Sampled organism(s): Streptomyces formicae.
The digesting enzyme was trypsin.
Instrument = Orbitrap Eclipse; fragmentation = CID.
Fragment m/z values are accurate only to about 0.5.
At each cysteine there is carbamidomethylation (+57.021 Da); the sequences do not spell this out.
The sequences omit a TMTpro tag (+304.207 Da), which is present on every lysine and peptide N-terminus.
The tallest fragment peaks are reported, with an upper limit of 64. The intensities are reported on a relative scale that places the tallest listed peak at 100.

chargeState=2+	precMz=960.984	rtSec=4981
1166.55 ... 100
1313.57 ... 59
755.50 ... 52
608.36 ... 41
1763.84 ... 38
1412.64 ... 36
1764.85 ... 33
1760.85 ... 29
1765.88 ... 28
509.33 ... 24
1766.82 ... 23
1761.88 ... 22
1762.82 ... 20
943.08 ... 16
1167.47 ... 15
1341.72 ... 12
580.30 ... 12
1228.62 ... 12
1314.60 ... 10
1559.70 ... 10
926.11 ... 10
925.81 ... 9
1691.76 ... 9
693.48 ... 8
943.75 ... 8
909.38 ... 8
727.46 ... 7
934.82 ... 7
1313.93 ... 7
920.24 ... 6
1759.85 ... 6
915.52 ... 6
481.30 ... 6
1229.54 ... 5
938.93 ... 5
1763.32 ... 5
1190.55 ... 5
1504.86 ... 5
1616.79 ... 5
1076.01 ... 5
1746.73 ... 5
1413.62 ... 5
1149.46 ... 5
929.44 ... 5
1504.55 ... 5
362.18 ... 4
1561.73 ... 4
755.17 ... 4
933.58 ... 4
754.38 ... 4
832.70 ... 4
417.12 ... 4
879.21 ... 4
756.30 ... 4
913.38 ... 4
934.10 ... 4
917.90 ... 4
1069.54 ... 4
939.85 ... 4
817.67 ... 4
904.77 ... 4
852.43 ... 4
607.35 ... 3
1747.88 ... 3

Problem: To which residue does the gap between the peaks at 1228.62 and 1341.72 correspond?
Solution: Observed 113.10, residue mass 113.08, matched to leucine or isoleucine (L/I).

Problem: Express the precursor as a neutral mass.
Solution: 1919.953 Da, from (m/z − 1.00728) × 2.

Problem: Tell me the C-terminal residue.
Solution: The residue is arginine (R).

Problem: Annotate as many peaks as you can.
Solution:
417.12: y4+
580.30: y5+
693.48: y6+
909.38: y8+
1069.54: y9+
1166.55: y10+
1313.57: y11+
1412.64: y12+
1559.70: y13+
362.18: b1+
509.33: b2+
608.36: b3+
755.50: b4+
852.43: b5+
1228.62: b8+
1341.72: b9+
1504.86: b10+
1561.73: b11+
1746.73: b13+
1149.46: y10-NH3+
481.30: a2+
727.46: a4+
756.30: b4+ isotope
1167.47: y10+ isotope
1229.54: b8+ isotope
1413.62: y12+ isotope
1747.88: b13+ isotope

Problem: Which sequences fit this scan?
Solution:
  GFVFPCSEIYGGQR, 99%

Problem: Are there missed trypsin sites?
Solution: No, none.

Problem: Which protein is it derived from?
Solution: Glycine--tRNA ligase (glyQS, A0A291Q815), residues 17 to 30.

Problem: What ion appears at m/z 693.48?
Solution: m/z 693.48 represents y6+, namely the last 6 residues (IYGGQR), charge 1+.